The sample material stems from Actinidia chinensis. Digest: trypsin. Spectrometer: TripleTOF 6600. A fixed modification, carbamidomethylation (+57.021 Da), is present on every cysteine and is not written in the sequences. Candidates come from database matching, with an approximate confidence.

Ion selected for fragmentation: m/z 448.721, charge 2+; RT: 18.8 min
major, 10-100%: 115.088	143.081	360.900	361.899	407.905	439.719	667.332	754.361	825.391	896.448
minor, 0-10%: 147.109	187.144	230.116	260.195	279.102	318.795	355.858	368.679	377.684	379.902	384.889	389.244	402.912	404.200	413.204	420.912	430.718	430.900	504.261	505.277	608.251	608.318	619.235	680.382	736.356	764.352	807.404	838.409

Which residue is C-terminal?
Lysine [K].

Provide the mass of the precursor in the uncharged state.
It comes to 895.427 Da, via (m/z − 1.00728) × 2.

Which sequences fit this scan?
1. AASYDEIK: secure, 99%

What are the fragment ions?
y6	754.36
b2	143.08
a2	115.09
y5	667.33
y7	825.39
precursor-H2O(2+)	439.72
y4	504.26
y6(2+)	377.68
y6-H2O(2+)	368.68
y7-H2O(2+)	404.20
y2	260.20
y7(2+)	413.20
b3	230.12
b6-H2O	619.24
y7-H2O	807.40
y3	389.24
y6-H2O	736.36